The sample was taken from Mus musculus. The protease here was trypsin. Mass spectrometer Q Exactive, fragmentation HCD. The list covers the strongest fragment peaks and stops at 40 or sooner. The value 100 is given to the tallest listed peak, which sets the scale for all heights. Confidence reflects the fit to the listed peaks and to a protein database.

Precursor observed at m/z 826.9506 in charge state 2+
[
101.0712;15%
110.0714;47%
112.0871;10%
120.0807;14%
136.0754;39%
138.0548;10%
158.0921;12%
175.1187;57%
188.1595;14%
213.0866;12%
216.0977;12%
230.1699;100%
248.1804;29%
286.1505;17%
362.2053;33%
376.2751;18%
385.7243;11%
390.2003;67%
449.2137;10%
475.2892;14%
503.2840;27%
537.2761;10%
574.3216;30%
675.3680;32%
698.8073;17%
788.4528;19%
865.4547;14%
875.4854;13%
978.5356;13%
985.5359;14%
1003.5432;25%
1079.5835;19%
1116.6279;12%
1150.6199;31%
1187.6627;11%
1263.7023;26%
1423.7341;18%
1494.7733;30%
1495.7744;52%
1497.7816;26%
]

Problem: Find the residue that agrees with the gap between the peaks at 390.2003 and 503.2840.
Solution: With a residue mass of 113.0841, leucine or isoleucine (L/I) matches the gap of 113.0837.

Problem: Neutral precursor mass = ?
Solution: 1651.887 Da, obtained as 2 × (m/z − 1.00728).

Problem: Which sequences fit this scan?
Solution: (tmt)-C(cam)LATLSQIAYQR
Certainty: secure, 99%

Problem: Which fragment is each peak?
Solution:
- imm. Q, 101.0712
- imm. R-NH3, 112.0871
- imm. Y, 136.0754
- y1-NH3, 158.0921
- y1, 175.1187
- internal SQ, 216.0977
- tag ion, 230.1699
- y2-NH3, 286.1505
- a1, 362.2053
- b1, 390.2003
- y3-NH3, 449.2137
- a2, 475.2892
- b2, 503.2840
- y4, 537.2761
- b3, 574.3216
- b4, 675.3680
- b5, 788.4528
- y7, 865.4547
- b6, 875.4854
- y8, 978.5356
- b7-H2O, 985.5359
- b7, 1003.5432
- y9, 1079.5835
- b8, 1116.6279
- y10, 1150.6199
- b9, 1187.6627
- y11, 1263.7023

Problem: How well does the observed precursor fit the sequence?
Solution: The deviation from the calculated m/z of 826.9532 is -3.2 ppm.

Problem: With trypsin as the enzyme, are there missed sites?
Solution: No site was missed.

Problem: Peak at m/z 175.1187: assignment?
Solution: The signal at m/z 175.1187 corresponds to y1, namely the last residue (R), charge 1+.